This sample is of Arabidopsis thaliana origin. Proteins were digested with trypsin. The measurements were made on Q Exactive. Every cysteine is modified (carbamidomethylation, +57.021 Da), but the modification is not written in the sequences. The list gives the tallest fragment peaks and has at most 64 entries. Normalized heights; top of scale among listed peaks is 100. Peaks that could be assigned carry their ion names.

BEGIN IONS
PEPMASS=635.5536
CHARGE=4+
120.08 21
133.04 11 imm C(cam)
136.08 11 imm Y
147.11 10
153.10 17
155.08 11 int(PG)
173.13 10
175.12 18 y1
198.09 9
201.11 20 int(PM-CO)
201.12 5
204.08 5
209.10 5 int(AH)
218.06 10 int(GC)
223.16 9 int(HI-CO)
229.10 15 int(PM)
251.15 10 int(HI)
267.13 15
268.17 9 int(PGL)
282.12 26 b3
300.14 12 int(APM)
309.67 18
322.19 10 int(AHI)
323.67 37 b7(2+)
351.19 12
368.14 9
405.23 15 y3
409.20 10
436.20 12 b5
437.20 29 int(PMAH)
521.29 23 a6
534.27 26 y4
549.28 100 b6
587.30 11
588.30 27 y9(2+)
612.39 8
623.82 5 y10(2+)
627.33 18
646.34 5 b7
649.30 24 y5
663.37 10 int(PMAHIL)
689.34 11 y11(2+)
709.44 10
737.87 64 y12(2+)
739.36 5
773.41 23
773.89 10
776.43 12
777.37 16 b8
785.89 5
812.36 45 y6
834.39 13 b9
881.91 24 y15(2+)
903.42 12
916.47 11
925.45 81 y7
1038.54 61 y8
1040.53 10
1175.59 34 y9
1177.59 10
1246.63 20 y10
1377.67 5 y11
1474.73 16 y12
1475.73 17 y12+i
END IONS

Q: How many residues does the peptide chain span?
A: 23 residues in total.

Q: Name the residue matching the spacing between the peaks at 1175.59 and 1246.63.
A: A difference of 71.04 is observed; it matches alanine (A), residue mass 71.04.

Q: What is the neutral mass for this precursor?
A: M = (m/z − 1.00728) × 4 = 2538.185 Da.

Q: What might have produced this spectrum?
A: SGHPGLPMGCAPMAHILYDEVMR
Probability correct: 0.99
Close rivals: none

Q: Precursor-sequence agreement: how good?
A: By calculation the m/z is 635.5483, which means an error of +8.4 ppm.

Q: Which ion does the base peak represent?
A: That peak, m/z 549.28, is b6: the first 6 residues (SGHPGL), charge 1+.

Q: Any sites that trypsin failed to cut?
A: Missed sites: 0.